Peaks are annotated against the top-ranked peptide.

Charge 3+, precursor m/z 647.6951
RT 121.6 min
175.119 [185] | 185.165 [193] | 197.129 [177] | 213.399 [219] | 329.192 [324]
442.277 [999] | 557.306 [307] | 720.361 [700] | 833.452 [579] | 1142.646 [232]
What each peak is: 175.119 = y1 +R, 329.192 = y3 +PG, 442.277 = y4 +I, 557.306 = y5 +D, 720.361 = y6 +Y, 833.452 = y7 +L, 1142.646 = y10 +PVI, 185.165 = a2, 197.129 = int PV
Leading candidate: LVADATDLPVILYDIPGR, probable
PTMs: none
Error: +0.8 ppm
Intensity explained: 94%
Observed mass: 1940.063 Da
Order not shown by the fragments: L1-L8, P9-I11, P16-G17

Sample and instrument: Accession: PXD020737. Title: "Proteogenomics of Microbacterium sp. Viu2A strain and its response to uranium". In terms of species, the sample is from Microbacterium sp. The digesting enzyme was trypsin. The mass spectrometer used for acquisition was Q Exactive HF.